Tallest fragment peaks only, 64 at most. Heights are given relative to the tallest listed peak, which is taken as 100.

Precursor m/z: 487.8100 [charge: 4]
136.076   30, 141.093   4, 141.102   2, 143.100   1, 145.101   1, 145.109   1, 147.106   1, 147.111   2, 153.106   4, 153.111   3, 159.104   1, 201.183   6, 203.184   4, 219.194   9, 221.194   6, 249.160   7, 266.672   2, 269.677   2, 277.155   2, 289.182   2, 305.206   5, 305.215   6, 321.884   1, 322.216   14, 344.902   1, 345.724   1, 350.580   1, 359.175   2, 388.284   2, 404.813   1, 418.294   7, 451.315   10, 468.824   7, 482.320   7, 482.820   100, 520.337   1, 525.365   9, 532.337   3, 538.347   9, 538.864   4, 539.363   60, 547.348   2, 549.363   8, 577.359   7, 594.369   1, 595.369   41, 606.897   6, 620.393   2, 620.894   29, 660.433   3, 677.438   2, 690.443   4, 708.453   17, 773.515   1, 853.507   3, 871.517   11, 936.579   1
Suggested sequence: [+304.2054]-INK[+304.2054]IYIGSK[+304.2054]
Certainty: high, 99%
Bonds covered: 8 of 8
Fragment annotation:
imm. Y	136.076
internal IY-CO	249.160
y2++	269.677
internal IY	277.155
y3-H2O++	289.182
tag ion	305.215
y4-H2O++	345.724
b1	418.294
y1	451.315
b3++	482.820
y2-H2O	520.337
b2	532.337
y2	538.347
b4++	539.363
internal NK[+304.2054]	547.348
y3-H2O	577.359
y3	595.369
b5++	620.894
internal NK[+304.2054]I	660.433
b6++	677.438
y4-H2O	690.443
y4	708.453
y5-H2O	853.507
y5	871.517

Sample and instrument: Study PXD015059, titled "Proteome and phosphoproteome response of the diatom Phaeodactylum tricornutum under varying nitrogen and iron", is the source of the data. Biological source: Phaeodactylum tricornutum. Experimental condition: material: cells; fraction: fraction 2. The measurements were made on LTQ Orbitrap Velos.